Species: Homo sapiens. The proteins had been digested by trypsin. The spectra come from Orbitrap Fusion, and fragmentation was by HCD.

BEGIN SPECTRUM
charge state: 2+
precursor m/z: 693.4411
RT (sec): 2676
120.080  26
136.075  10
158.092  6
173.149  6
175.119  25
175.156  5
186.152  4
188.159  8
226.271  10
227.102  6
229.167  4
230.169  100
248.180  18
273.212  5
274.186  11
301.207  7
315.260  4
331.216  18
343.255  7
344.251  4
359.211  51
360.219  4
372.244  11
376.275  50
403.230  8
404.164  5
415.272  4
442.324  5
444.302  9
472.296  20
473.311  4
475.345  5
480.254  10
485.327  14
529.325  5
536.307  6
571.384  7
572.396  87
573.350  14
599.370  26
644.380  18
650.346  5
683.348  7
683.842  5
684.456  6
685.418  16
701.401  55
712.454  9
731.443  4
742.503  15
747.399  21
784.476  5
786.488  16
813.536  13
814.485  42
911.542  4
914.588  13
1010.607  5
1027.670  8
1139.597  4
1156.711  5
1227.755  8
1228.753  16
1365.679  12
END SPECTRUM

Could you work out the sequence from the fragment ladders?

A precursor at m/z 693.4411 with charge 2+ means a neutral mass of 1384.868 Da.

y-ion ladder, read starting at the C-terminus, from H2O plus a proton (19.018):
y1 376.275: +357.257 = K(+229.16)
y2 475.345: +99.070 = V
y3 572.396: +97.051 = P
y5 742.503: +170.107 = a gap, perhaps A + V, or G + L/I
y6 813.536: +71.033 = A
y7 914.588: +101.052 = T
y8 1027.670: +113.082 = L/I
Last y ion to MH+: 358.20 = E with the terminal +229.16

b series from the N-terminal end, starting value H+ (1.007):
b1 359.211: +358.204 = E with the terminal +229.16
b2 472.296: +113.085 = L/I
b3 573.350: +101.054 = T
b4 644.380: +71.030 = A
b5 701.401: +57.021 = G
b6 814.485: +113.084 = L/I
b7 911.542: +97.057 = P
b8 1010.607: +99.065 = V
Interval from the last b ion to the full peptide (MH+ less H2O): 357.26 = K(+229.16)

It matches (tmt)-EITAGLPVK(tmt), which is 1384.870 Da by calculation. Telling L from I takes more than these masses.

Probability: 0.99
Fragment assignments: 376.275 y1, 475.345 y2, 572.396 y3, 742.503 y5, 813.536 y6, 914.588 y7, 1027.670 y8, 359.211 b1, 472.296 b2, 573.350 b3, 644.380 b4, 701.401 b5, 814.485 b6, 911.542 b7, 1010.607 b8, 331.216 a1, 444.302 a2, 786.488 a6, 230.169 cleaved tag